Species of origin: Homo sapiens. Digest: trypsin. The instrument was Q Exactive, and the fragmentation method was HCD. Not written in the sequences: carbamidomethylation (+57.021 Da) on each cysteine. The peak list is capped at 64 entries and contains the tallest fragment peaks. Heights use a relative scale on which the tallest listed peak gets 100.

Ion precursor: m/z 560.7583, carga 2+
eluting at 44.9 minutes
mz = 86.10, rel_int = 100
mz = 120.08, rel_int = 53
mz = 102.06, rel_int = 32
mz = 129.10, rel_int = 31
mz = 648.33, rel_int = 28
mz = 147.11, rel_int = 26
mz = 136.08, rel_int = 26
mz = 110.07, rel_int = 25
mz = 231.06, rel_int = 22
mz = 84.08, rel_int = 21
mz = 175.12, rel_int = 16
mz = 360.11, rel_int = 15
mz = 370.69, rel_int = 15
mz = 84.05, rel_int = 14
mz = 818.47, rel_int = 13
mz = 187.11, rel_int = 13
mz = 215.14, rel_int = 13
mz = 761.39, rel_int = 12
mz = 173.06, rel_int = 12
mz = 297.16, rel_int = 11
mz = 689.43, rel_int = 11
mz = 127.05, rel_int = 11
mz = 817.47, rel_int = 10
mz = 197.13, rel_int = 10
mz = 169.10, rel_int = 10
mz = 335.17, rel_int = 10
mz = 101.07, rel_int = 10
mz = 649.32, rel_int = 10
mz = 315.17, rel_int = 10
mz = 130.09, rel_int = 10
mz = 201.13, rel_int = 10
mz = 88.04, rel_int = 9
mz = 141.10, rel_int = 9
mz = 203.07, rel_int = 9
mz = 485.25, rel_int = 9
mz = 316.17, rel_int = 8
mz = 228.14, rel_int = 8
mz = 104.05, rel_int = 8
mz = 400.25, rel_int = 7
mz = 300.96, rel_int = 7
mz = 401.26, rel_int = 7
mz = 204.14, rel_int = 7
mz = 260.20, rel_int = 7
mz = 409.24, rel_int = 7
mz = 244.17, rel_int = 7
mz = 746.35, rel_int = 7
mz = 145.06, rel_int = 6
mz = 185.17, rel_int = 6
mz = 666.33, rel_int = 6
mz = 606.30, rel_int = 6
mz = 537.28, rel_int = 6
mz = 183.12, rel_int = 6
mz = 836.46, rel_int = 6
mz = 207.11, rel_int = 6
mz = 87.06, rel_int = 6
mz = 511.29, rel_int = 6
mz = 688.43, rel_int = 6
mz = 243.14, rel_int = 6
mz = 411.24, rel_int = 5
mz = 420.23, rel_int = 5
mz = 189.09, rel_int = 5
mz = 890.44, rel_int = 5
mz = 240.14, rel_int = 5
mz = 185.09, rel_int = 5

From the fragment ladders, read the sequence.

With m/z 560.7583 and charge 2+, the precursor has a neutral mass of 1119.502 Da.

y ladder, read from the C-terminal end, beginning with water plus a proton (19.018):
y1 175.12: +156.10 = R
y3 485.25: +310.13 = possibly F + Y (order not shown)
y4 648.33: +163.08 = Y
y6 890.44: +242.11 = possibly E + L/I, or N + Q (order not shown)
Last y ion to MH+: 230.07 = tentatively D + D

With a proton (1.007) as the starting point, the b ladder from the N-terminus reads:
b2 231.06: +230.05 = tentatively D + D
b3 360.11: +129.05 = E

The complement of y 648.33 lies 113.08 from b 360.11: L/I

Putting the steps together: <gap 230.05>ELY<gap 310.13>R. This is not a full sequence. Mass does not tell L from I, so L stands for either.

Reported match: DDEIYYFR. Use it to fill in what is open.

230.05: DD, 230.054 by calculation
310.13: YF, 310.132 by calculation
Its calculated mass is 1119.487 Da, and the precursor gives 1119.502.

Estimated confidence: near certain
Ion assignments:
| m/z | ion |
|---|---|
| 86.10 | immonium L/I |
| 120.08 | immonium F |
| 102.06 | immonium E |
| 648.33 | y_4 |
| 136.08 | immonium Y |
| 231.06 | b_2 |
| 175.12 | y_1 |
| 360.11 | b_3 |
| 84.05 | immonium E-H2O |
| 761.39 | y_5 |
| 88.04 | a_1 |
| 203.07 | a_2 |
| 485.25 | y_3 |
| 890.44 | y_6 |